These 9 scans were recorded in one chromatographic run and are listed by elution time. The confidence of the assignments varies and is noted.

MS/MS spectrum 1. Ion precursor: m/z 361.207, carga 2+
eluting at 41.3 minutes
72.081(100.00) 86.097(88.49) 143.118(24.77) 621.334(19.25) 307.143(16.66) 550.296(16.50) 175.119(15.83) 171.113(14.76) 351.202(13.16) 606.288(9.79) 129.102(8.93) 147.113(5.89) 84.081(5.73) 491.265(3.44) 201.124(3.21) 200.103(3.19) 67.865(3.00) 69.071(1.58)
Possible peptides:
* VAAQFGK at M+1: 95%
PTMs: none; Bond coverage: 4 of 6; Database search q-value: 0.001
Peaks accounted for: 147.11 = y1, 351.20 = y3, 550.30 = y5, 621.33 = y6, 171.11 = b2, 129.10 = y1-H2O, 143.12 = a2, 200.10 = internal AQ, 72.08 = immonium V, 84.08 = immonium K-NH3

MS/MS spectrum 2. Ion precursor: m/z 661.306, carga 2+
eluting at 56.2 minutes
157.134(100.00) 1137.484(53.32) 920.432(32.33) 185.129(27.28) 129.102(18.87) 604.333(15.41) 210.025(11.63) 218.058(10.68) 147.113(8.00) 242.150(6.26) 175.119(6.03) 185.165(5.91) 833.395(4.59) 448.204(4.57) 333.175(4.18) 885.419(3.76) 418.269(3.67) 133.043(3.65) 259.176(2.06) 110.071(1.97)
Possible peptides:
* AIGC[Carbamidomethyl]SNDGQ[Deamidated]ASLK: 90%
PTMs: carbamidomethylation on C4 and deamidation on Q9; Bond coverage: 7 of 12; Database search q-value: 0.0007
Peaks accounted for: 147.11 = y1, 418.27 = y4, 604.33 = y6, 833.40 = y8, 920.43 = y9, 1137.48 = y11, 185.13 = b2, 242.15 = b3, 129.10 = y1-H2O, 157.13 = a2, 218.06 = internal GC[Carbamidomethyl], 133.04 = immonium C(cam)

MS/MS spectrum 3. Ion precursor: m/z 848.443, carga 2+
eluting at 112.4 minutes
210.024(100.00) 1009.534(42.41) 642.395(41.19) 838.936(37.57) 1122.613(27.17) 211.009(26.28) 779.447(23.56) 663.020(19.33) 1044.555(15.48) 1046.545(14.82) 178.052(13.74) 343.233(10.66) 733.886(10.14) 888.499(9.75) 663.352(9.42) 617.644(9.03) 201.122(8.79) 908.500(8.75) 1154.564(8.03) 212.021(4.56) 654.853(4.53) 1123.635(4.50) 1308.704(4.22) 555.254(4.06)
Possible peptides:
* EVGTWLTEHPRIEK at M+1: 99%
PTMs: none; Bond coverage: 7 of 13; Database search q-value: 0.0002
Peaks accounted for: 642.40 = y5, 779.45 = y6, 908.50 = y7, 1009.53 = y8, 1122.61 = y9, 1308.70 = y10, 654.85 = y10^2, 733.89 = y12^2, 555.25 = b5-H2O, 201.12 = a2, 838.94 = precursor-H2O^2

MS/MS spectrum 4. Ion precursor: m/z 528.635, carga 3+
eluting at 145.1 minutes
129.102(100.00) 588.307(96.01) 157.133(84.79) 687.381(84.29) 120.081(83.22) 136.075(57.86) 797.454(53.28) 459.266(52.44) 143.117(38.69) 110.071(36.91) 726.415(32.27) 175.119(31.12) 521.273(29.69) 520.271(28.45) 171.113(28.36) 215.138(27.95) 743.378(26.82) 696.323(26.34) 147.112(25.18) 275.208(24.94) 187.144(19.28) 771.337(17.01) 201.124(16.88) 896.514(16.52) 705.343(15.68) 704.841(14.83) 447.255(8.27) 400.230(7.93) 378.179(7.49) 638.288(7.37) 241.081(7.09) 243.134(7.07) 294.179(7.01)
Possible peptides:
* KDALVGAAAVVEAVNR at M+1: 90%
PTMs: none; Bond coverage: 6 of 15; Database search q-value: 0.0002
Peaks accounted for: 175.12 = y1, 459.27 = y4, 588.31 = y5, 687.38 = y6, 726.42 = b8, 797.45 = b9, 896.51 = b10, 520.27 = y11-NH3^2

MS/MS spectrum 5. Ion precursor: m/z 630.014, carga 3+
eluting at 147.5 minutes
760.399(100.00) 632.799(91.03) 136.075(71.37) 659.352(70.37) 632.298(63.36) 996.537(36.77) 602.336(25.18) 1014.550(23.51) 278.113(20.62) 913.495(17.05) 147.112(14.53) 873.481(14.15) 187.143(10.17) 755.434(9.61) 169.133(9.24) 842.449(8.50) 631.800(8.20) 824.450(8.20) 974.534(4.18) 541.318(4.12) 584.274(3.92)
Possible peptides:
* KALVDLDSATLTGPQMVK at M+1: 90%
PTMs: none; Bond coverage: 8 of 17; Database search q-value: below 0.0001
Peaks accounted for: 147.11 = y1, 602.34 = y5, 659.35 = y6, 760.40 = y7, 873.48 = y8, 974.53 = y9, 755.43 = b7, 842.45 = b8, 913.50 = b9, 1014.55 = b10, 824.45 = b8-H2O, 996.54 = b10-H2O

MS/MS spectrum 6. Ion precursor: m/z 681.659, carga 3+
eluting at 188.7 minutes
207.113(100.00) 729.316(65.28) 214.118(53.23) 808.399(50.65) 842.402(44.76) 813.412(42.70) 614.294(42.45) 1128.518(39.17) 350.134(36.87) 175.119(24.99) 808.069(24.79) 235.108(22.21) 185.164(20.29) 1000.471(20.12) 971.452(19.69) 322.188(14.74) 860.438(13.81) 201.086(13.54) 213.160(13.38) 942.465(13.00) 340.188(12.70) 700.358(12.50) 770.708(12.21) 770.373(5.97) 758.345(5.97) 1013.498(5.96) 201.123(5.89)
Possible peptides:
* AGLHEYSLEAELDYEFR at M+1: 99%
PTMs: none; Bond coverage: 8 of 16; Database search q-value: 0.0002
Peaks accounted for: 175.12 = y1, 322.19 = y2, 614.29 = y4, 729.32 = y5, 842.40 = y6, 971.45 = y7, 758.35 = b7, 1000.47 = b9

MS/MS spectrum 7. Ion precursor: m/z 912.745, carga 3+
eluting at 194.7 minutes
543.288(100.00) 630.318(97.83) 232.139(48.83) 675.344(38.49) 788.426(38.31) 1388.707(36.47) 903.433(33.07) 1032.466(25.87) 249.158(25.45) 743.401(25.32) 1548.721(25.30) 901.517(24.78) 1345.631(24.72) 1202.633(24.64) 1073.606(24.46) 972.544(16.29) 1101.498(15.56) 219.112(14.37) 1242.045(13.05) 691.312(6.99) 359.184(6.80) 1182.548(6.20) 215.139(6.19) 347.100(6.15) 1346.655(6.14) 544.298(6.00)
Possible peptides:
* AFIN[Deamidated]GEYTDAVSGETFEC[Carbamidomethyl]LSPVDGR at M+1: 80%
* AFINGEYTDAVSGETFEC[Carbamidomethyl]LSPVDGR at M+2: 10%
Peaks accounted for, taking the likeliest candidate: 232.14 = y2, 543.29 = y5, 630.32 = y6, 743.40 = y7, 903.43 = y8, 1032.47 = y9, 219.11 = b2

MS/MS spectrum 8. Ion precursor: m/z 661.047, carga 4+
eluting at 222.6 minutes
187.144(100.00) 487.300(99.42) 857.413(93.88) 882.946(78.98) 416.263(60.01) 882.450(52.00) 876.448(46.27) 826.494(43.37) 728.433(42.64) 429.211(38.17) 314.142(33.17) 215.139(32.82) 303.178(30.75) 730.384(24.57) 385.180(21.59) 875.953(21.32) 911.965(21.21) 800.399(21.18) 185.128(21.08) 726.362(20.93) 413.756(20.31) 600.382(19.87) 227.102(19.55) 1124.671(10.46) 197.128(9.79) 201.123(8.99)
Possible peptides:
* VWC[Carbamidomethyl]FMGDGEC[Carbamidomethyl]DEPESLGAIALAGR at M+1: 60%
* none of these: 40%
Peaks accounted for: 303.18 = y3, 416.26 = y4, 487.30 = y5, 600.38 = y6, 728.43 = y8

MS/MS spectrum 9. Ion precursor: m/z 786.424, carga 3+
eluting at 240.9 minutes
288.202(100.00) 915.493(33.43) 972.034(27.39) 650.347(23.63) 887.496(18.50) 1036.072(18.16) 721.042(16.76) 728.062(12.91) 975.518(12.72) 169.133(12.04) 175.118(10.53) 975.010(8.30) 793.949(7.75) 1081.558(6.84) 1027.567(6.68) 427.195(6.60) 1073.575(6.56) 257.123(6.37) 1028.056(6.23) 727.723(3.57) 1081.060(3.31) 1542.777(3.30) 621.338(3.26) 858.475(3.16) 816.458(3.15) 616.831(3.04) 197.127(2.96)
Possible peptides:
* SAQQLNEQLLGLLRDQFN[Deamidated]LR: 90%
PTMs: deamidation on N18; Bond coverage: 8 of 19
Peaks accounted for: 175.12 = y1, 288.20 = y2, 616.83 = y10^2, 793.95 = y13^2, 858.48 = y14^2, 915.49 = y15^2, 972.03 = y16^2, 1036.07 = y17^2, 1027.57 = y17-NH3^2, 257.12 = internal QQ

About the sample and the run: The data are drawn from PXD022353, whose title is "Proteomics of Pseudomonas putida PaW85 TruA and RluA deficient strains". Sample source (organism): Pseudomonas putida KT2440. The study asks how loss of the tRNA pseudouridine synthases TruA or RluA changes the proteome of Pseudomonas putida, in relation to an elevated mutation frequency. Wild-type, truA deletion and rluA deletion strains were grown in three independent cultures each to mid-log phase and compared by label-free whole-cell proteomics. The sample: strain: PaW85 (KT2440 isogenic); material: whole cells; genotype: rluA deletion; medium: M9 glucose + casamino acids; time: mid-log phase. The enzyme used for digestion was trypsin. MS instrument: LTQ Orbitrap XL.